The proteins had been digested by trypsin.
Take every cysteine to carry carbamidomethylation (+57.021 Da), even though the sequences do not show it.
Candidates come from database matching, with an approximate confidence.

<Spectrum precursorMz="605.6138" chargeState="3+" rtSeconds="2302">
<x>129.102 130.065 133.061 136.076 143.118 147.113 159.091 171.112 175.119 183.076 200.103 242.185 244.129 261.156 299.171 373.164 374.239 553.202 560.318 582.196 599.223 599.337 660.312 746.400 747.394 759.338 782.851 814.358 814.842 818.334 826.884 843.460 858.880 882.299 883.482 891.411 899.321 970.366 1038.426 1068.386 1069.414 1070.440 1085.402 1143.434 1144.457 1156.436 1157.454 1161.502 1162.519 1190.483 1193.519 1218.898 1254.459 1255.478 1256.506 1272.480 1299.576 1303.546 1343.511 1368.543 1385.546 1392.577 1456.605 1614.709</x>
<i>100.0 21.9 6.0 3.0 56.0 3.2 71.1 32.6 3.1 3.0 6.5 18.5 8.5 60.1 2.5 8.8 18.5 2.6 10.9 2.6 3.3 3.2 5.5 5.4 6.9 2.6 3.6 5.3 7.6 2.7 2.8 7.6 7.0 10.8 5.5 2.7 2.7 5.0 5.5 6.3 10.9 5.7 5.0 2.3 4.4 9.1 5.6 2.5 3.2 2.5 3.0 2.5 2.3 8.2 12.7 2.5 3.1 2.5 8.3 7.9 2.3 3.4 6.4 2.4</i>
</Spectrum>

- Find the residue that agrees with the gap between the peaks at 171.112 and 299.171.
  The difference is 128.059, which corresponds to glutamine (Q), residue mass 128.059.

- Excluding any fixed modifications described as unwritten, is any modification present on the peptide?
  Yes, this peptide has oxidation on M5.

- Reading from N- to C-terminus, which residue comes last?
  The residue is asparagine (N).

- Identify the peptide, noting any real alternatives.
  VAQAM[+15.9949]HDQGDWWIKN - 99%

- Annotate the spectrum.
  133.061 y1+
143.118 a2+
159.091 W immonium
171.112 b2+
200.103 internal AQ
242.185 internal IK
244.129 y2-NH3+
261.156 y2+
299.171 b3+
373.164 internal WW
374.239 y3+
560.318 y4+
746.400 y5+
814.358 y13-NH3++

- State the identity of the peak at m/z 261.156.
  m/z 261.156 is labelled y2+, which refers to the last 2 residues (KN), charge 1+.

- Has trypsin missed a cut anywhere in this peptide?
  Missed after K14; count 1.